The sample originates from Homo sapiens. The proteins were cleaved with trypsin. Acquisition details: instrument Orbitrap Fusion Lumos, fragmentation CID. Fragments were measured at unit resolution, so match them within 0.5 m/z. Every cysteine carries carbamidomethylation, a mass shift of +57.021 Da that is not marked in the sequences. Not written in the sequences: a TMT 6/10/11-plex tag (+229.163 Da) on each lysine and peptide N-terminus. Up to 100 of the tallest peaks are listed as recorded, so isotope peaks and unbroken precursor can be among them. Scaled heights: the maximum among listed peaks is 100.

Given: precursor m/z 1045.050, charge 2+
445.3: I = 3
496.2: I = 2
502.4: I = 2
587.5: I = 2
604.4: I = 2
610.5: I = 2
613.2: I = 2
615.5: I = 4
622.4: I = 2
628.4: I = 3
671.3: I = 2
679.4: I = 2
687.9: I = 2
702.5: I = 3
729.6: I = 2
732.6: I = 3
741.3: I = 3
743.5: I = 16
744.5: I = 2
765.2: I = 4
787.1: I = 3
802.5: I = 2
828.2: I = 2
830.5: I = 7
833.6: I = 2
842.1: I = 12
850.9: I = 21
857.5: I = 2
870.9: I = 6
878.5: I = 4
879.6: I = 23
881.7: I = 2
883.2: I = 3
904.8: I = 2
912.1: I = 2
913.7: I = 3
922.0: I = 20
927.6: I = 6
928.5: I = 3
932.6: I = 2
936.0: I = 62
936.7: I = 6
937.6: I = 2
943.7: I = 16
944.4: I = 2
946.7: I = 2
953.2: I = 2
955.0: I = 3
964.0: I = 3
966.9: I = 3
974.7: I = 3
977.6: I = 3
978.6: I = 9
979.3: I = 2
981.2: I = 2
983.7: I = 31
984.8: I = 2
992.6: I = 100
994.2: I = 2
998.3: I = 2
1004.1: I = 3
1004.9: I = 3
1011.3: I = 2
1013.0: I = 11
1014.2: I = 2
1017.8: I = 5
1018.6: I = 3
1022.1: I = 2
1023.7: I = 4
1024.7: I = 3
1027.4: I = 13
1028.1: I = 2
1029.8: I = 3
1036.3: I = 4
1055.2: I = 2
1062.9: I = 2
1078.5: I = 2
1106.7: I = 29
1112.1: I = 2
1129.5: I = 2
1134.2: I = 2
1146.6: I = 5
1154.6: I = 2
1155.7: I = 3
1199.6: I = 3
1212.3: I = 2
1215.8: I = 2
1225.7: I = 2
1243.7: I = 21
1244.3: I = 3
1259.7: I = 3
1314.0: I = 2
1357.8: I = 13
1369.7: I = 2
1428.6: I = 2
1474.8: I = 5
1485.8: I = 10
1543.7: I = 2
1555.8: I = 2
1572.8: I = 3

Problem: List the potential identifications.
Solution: SQGLSQLYHNQSQGLLS
Estimated probability: 0.99

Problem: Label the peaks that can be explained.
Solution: {"445.3": "b2", "604.4": "y6", "615.5": "b4", "702.5": "b5", "732.6": "y7", "743.5": "b11++", "802.5": "a6", "830.5": "b6", "842.1": "b13-H2O++", "850.9": "b13++", "879.6": "b14++", "936.0": "b15++", "943.7": "b7", "983.7": "y9", "984.8": "y9 iso1", "992.6": "b16++", "1106.7": "b8", "1129.5": "y10-NH3", "1146.6": "y10", "1243.7": "b9", "1259.7": "y11", "1357.8": "b10", "1474.8": "y13", "1485.8": "b11", "1572.8": "b12"}